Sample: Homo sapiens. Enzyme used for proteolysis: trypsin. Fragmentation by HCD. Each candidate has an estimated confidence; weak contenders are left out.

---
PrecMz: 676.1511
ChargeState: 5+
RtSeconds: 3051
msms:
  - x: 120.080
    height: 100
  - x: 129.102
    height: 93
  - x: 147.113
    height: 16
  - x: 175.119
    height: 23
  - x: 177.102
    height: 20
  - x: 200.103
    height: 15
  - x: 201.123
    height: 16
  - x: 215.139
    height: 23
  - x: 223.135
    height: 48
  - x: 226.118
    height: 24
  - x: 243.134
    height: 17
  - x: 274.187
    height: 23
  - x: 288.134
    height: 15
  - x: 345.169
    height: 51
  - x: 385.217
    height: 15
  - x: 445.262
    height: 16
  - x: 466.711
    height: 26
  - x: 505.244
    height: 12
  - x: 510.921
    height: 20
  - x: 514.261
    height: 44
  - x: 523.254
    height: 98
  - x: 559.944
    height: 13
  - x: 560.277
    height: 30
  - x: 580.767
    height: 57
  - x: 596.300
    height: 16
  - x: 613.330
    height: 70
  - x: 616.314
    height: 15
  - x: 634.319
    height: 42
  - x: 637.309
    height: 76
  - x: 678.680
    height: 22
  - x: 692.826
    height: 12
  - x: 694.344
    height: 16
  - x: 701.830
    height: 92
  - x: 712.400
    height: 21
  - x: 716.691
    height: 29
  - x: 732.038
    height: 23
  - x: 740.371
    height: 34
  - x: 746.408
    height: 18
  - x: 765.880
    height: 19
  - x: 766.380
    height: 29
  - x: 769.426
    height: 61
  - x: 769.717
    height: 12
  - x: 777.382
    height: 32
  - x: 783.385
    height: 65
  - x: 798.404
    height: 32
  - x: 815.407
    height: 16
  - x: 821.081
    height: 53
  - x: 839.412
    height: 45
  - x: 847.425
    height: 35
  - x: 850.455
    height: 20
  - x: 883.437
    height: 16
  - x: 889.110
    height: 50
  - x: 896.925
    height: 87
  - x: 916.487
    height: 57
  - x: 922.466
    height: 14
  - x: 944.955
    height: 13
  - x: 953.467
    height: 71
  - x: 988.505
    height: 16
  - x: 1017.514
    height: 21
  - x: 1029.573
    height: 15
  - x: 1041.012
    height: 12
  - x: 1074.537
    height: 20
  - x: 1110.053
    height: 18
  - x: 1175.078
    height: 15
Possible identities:
- KQQEVVGFLEANKIDFKELDIAGDEDNRR | very strong
Modifications: none | Protein: SH3 domain-binding glutamic acid-rich protein (SH3BGR, P55822) | Residues: 82-110 | Neutral mass: 3375.719 Da | Order taken from the database: K1-Q3, A22-D24, E25-D26, N27-R28
Peak annotations: {"175.12": "y1", "445.26": "y3", "223.14": "y3++", "345.17": "y5++", "466.71": "y8++", "523.25": "y9++", "580.77": "y10++", "637.31": "y11++", "701.83": "y12++", "765.88": "y13++", "510.92": "y13+++", "839.41": "y14++", "559.94": "y14+++", "896.93": "y15++", "953.47": "y16++", "1017.51": "y17++", "678.68": "y17+++", "1074.54": "y18++", "716.69": "y18+++", "1110.05": "y19++", "740.37": "y19+++", "783.39": "y20+++", "821.08": "y21+++", "889.11": "y23+++", "385.22": "b3", "514.26": "b4", "613.33": "b5", "712.40": "b6", "769.43": "b7", "916.49": "b8", "1029.57": "b9", "850.46": "b15++", "692.83": "y12-H2O++", "944.96": "y16-NH3++", "120.08": "b2-H2O++", "596.30": "b5-NH3", "215.14": "internal LE-CO", "243.13": "internal LE", "766.38": "y13++ isotope"}